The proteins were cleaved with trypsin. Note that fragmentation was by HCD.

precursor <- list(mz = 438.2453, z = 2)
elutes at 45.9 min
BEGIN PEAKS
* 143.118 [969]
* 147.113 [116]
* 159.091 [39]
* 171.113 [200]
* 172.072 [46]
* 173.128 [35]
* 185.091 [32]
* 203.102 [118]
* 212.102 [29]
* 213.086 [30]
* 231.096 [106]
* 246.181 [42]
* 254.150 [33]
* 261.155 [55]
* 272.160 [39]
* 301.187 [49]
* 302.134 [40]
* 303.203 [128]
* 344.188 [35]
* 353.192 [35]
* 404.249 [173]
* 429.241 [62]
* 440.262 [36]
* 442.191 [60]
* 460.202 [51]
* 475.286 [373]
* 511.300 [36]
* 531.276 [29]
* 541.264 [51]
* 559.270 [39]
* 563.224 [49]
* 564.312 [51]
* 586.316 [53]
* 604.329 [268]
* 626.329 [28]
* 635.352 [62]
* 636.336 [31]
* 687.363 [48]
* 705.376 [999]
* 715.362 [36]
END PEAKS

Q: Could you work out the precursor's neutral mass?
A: Evaluating 2 × (m/z − 1.00728) gives 874.476 Da.

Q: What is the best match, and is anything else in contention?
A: GITEATGVK
Certainty: secure, 99%
Also possible: none in contention

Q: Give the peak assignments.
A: 143.118 a2; 147.113 y1; 171.113 b2; 203.102 int. TE-CO; 213.086 int. TE-H2O; 231.096 int. TE; 246.181 y2; 254.150 b3-H2O; 272.160 b3; 302.134 int. TEA; 303.203 y3; 344.188 y7-H2O^2; 353.192 y7^2; 404.249 y4; 429.241 prec-H2O^2; 475.286 y5; 586.316 y6-H2O; 604.329 y6; 687.363 y7-H2O; 705.376 y7

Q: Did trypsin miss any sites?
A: None.